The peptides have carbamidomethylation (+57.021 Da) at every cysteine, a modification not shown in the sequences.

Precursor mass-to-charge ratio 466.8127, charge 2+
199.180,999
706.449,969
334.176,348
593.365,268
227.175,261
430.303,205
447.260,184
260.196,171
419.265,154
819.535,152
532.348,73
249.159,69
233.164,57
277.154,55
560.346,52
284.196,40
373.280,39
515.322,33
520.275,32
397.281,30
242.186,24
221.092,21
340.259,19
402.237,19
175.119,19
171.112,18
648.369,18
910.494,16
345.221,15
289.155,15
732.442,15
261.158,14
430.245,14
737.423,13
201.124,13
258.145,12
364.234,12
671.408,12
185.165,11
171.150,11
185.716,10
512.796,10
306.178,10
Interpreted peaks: 260.196 y2; 373.280 y3; 430.303 y4; 593.365 y5; 706.449 y6; 819.535 y7; 227.175 b2; 340.259 b3; 560.346 b5; 242.186 y2-H2O; 199.180 a2; 532.348 a5; 171.112 internal GL; 221.092 internal YG; 249.159 internal LY-CO; 277.154 internal LY; 284.196 internal GLL; 334.176 internal LYG; 447.260 internal ILYG
Candidates, best first:
- LILYGLLK - 99%
Modifications: none
Formula: C47H81N9O10
Mass error: +0.2 ppm
Share of listed intensity explained: 88%
Source protein: HTH tetR-type domain-containing protein (aq_2185, O67930)
Residues: 184-191
Protein's organism: Aquifex aeolicus
Measured neutral mass: 931.611 Da

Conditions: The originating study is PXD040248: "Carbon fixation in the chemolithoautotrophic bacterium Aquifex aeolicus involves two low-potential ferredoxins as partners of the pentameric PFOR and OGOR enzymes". Source species: Aquifex aeolicus. Experimental condition: strain: VF5; material: cells; medium: SME mineral medium with thiosulfate under H2/CO2; time: late exponential phase; extract: total protein extract (5% SDS), S-Trap digestion. Enzymatic digestion was performed using trypsin. Instrument and fragmentation method: Q Exactive, HCD.